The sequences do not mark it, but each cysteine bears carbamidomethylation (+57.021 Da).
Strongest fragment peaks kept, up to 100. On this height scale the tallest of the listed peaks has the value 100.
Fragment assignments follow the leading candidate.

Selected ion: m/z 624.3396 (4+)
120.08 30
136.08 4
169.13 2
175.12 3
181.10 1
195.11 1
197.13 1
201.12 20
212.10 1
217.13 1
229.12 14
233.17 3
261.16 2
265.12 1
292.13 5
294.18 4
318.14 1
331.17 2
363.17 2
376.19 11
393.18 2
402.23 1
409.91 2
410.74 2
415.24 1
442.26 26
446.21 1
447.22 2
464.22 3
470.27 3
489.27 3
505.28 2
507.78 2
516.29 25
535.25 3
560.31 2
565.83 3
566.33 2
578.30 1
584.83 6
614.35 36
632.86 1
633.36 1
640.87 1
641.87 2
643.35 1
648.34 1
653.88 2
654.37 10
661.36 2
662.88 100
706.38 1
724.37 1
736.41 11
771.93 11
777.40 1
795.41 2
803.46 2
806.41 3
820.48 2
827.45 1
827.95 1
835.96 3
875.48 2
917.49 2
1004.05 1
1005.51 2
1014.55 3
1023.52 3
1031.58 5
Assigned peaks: 120.08 F immonium | 136.08 Y immonium | 169.13 int(PV-CO) | 175.12 y1+ | 195.11 int(PP) | 197.13 int(PV) | 201.12 a2+ | 212.10 int(PN) | 229.12 b2+ | 233.17 int(LF-CO) | 261.16 int(LF) | 265.12 int(TY) | 292.13 int(YQ) | 294.18 int(PPV) | 363.17 int(YQA) | 376.19 b3+ | 393.18 int(TYQ) | 402.23 y7-NH3++ | 409.91 y11+++ | 410.74 y7++ | 442.26 y12+++ | 464.22 int(ATYQ) | 470.27 y4+ | 489.27 b4+ | 505.28 int(PPVPN) | 507.78 y9-NH3++ | 516.29 y9++ | 560.31 b5+ | 565.83 y10++ | 614.35 y11++ | 633.36 a6+ | 643.35 b6-H2O+ | 653.88 y12-H2O++ | 654.37 y12-NH3++ | 661.36 b6+ | 662.88 y12++ | 736.41 y13++ | 771.93 y14++ | 803.46 y7-NH3+ | 806.41 b7-H2O+ | 820.48 y7+ | 827.45 y15-NH3++ | 827.95 y15-NH3++ iso1 | 835.96 y15++ | 917.49 y16++ | 1005.51 b9-H2O+ | 1014.55 y9-NH3+ | 1023.52 b9+ | 1031.58 y9+
Top hit: DLFIATYQAFPPVPNPPRPPTR (0.99)
Modified residues: none | Molecular formula: C118H176N30O30 | Bonds covered: 15 of 21 | Protein: Beta-arrestin-2 (ARRB2, P32121) | Residues: 79-100 | Organism: Homo sapiens | Observed mass: 2493.329 Da

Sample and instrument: Source organism: Homo sapiens. Protease used: trypsin. The technique used to fragment the peptides was HCD.